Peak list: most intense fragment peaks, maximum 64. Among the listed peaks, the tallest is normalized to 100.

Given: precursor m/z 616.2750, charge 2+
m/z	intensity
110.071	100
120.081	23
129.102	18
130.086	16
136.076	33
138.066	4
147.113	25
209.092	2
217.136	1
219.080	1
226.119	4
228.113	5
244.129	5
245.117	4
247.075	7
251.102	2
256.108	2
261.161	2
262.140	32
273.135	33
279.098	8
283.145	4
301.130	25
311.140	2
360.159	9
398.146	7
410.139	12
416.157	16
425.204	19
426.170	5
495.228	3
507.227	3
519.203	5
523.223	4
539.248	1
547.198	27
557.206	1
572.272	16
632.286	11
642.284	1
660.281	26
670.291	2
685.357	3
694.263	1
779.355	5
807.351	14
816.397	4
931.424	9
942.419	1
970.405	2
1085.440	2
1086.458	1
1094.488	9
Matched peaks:
  147.113 y1+
  262.140 y2+
  425.204 y3+
  572.272 y4+
  685.357 y5+
  816.397 y6+
  931.424 y7+
  1094.488 y8+
  301.130 b2+
  416.157 b3+
  547.198 b4+
  660.281 b5+
  807.351 b6+
  970.405 b7+
  1085.440 b8+
  129.102 y1-H2O+
  130.086 y1-NH3+
  244.129 y2-H2O+
  245.117 y2-NH3+
  398.146 b3-H2O+
  273.135 a2+
  519.203 a4+
  632.286 a5+
  779.355 a6+
  942.419 a7+
  219.080 internal-DM-CO
  247.075 internal-DM
  251.102 internal-YD-CO
  261.161 internal-IF
  279.098 internal-YD
  283.145 internal-FY-CO
  311.140 internal-FY
  360.159 internal-DMI
  410.139 internal-YDM
  507.227 internal-DMIF
  523.223 internal-YDMI
  539.248 internal-IFYD
  110.071 Imm-H
  120.081 Imm-F
  136.076 Imm-Y
Assignment: HYDMIFYDK (confident, 99%)
Formula: C58H78N12O16S
Precursor mass error: -2.0 ppm
Intensity explained: 94%
Protein: Merozoite surface protein MSA180 (PF3D7_1014100, Q8IJQ4)
Protein positions: 584-592
Observed mass: 1230.535 Da
Residues the ladder does not order: none

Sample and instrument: Taxonomy: Plasmodium falciparum 3D7. Sample details: material: schizonts (in human erythrocytes); extract: anti-HA immunoprecipitate, SDS-PAGE gel band; fraction: gel band J. Proteins were cut into peptides with trypsin. Instrument: Orbitrap Fusion Lumos (fragmentation by HCD).